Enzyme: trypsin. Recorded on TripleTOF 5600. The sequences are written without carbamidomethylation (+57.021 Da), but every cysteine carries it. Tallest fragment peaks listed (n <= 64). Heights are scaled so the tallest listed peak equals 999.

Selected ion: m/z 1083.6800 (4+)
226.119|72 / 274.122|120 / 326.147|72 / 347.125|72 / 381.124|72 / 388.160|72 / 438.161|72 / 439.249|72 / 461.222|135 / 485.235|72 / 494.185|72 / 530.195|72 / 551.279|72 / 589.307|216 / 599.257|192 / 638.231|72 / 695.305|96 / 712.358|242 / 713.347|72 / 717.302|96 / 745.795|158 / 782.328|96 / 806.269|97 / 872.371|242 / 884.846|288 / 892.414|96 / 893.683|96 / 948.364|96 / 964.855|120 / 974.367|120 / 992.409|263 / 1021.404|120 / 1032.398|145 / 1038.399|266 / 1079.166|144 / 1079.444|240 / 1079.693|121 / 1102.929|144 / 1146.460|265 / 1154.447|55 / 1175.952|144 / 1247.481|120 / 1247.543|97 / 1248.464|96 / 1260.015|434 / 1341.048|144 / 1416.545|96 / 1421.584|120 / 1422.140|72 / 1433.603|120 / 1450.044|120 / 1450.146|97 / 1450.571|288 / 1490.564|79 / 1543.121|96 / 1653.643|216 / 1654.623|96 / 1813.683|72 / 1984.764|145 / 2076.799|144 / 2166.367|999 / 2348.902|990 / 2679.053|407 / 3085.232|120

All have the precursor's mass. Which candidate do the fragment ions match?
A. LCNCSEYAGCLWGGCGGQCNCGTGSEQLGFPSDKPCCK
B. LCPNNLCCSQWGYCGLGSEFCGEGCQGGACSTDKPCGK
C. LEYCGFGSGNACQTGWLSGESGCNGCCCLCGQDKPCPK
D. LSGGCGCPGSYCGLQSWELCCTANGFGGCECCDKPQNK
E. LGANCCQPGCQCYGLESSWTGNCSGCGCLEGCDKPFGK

Answer: B (LCPNNLCCSQWGYCGLGSEFCGEGCQGGACSTDKPCGK).

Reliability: 0.99
Marked peaks: 274.122 b2, 326.147 internal-PNN, 381.124 internal-GYC, 461.222 y4, 589.307 y5, 599.257 b5, 695.305 b6-NH3, 712.358 b6, 872.371 b7, 884.846 y17²⁺, 892.414 y8, 893.683 y25³⁺, 964.855 y18²⁺, 1032.398 b8, 1038.399 y19²⁺, 1079.166 p-H2O⁴⁺, 1102.929 y20²⁺, 1146.460 y21²⁺, 1247.481 b10, 1260.015 y24²⁺, 1416.545 b11-NH3, 1433.603 b11, 1450.044 y27²⁺, 1543.121 y28²⁺, 1653.643 b13, 1813.683 b14, 1984.764 b35²⁺, 2348.902 y22, 2679.053 y25, 3085.232 y28